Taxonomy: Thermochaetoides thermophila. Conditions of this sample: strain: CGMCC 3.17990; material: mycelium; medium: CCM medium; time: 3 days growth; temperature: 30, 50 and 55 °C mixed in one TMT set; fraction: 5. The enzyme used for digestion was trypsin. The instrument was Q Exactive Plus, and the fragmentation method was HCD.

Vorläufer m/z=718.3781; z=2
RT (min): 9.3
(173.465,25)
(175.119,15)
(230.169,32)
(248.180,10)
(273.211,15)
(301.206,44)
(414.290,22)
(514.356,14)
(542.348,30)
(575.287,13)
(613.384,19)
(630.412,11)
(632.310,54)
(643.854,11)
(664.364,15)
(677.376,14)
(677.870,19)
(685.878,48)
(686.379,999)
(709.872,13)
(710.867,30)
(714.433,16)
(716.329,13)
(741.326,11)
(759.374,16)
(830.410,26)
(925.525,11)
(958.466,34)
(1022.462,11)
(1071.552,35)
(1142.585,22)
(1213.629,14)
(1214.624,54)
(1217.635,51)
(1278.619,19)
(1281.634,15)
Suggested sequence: [TMT6plex]-ALQATM[Oxidation]GAQGSR [good]
Molecular formula: C55[13C]4H103N18[15N]O20S
Monoisotopic mass: 1434.7452 Da
From protein: Putative ubiquitin binding protein (CTHT_0004050, G0RZS8)
Taxon: Chaetomium thermophilum
Order not fixed by the main ion series: G7-S11
Peak assignments: y1 at 175.119; y6 at 575.287; y10 at 1022.462; b1 at 301.206; b2 at 414.290; b3 at 542.348; b4 at 613.384; b5 at 714.433; y8-CH4SO at 759.374; y9-CH4SO at 830.410; y10-CH4SO at 958.466; y11-CH4SO at 1071.552; b8-CH4SO at 925.525; a1 at 273.211; a3 at 514.356; p-CH4SO 2+ at 686.379; whole tag at 230.169